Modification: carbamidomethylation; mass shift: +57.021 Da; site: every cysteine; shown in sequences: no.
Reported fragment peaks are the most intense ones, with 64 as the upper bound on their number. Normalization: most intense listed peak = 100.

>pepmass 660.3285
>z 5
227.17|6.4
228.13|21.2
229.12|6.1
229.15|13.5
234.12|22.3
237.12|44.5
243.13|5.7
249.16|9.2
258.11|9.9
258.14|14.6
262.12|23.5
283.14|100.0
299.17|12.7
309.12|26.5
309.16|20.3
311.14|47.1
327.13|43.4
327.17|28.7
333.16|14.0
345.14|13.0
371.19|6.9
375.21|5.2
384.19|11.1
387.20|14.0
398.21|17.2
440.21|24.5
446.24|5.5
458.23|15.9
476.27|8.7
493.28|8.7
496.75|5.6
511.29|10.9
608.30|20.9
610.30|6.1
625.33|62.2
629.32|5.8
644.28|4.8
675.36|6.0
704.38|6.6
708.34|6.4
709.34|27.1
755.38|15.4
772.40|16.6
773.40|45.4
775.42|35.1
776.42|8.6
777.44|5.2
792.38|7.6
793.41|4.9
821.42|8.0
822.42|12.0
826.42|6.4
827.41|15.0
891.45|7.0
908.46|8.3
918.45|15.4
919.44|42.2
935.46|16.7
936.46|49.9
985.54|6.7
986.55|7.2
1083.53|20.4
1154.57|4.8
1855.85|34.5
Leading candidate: ESQLPALAIYESVDDKWDTLPIAEVTVEK with a potassium ion in place of a proton (+37.956 Da) (unlocalised)
How sure: toss-up
Neutral mass: 3296.606 Da
Marked peaks: 258.14 = y(2)-H2O | 327.13 = b(3)-H2O | 345.14 = b(3) | 440.21 = b(4)-H2O | 458.23 = b(4) | 476.27 = y(4) | 493.28 = y(9)^2 | 608.30 = b(6)-H2O | 704.38 = y(6) | 775.42 = y(7) | 792.38 = y(20)^3 | 793.41 = b(8)-NH3 | 891.45 = y(15)^2 | 985.54 = y(9)

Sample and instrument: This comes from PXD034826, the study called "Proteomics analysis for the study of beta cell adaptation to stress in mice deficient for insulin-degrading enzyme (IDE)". Species sampled: Mus musculus. Enzyme used for proteolysis: trypsin. The instrument in this experiment was timsTOF. The software merged each recognised isotope cluster into one peak at charge 1.